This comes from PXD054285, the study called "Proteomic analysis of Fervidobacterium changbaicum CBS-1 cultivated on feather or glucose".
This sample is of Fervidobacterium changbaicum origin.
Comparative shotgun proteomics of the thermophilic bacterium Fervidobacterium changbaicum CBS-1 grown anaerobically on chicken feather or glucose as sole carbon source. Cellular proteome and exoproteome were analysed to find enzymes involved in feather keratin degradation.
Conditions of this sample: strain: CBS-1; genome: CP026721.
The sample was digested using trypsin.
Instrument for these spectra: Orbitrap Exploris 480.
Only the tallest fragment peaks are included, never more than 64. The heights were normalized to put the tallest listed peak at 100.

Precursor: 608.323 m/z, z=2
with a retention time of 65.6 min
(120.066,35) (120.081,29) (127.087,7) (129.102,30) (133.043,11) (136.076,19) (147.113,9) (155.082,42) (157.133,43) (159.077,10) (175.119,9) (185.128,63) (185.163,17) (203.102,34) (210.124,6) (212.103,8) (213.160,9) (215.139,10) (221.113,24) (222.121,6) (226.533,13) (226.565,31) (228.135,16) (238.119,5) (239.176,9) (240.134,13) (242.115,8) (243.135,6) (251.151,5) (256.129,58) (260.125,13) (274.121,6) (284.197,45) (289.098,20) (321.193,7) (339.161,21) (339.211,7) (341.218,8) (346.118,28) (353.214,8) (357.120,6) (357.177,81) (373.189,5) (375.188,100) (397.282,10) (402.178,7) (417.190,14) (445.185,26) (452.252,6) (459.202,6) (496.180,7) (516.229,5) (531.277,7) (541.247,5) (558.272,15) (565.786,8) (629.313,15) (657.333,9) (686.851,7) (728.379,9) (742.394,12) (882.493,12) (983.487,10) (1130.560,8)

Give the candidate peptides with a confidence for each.
AIVIC[+57.0215]QGVPGTT
Chance of being right: 99%

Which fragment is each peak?
y1 = 120.066, internal-PG-CO = 127.087, C(cam) immonium = 133.043, internal-PG = 155.082, a2 = 157.133, internal-GT = 159.077, b2 = 185.128, internal-IV-CO = 185.163, y2-H2O = 203.102, internal-IV = 213.160, y2 = 221.113, internal-PGT-H2O = 238.119, internal-PGT = 256.129, y3-H2O = 260.125, internal-IC[+57.0215] = 274.121, b3 = 284.197, internal-C[+57.0215]Q = 289.098, internal-C[+57.0215]QG = 346.118, y4-H2O = 357.177, internal-VIC[+57.0215] = 373.189, y4 = 375.188, b4 = 397.282, internal-IC[+57.0215]Q = 402.178, internal-C[+57.0215]QGV = 445.185, internal-IC[+57.0215]QG = 459.202, y6 = 531.277, b7 = 742.394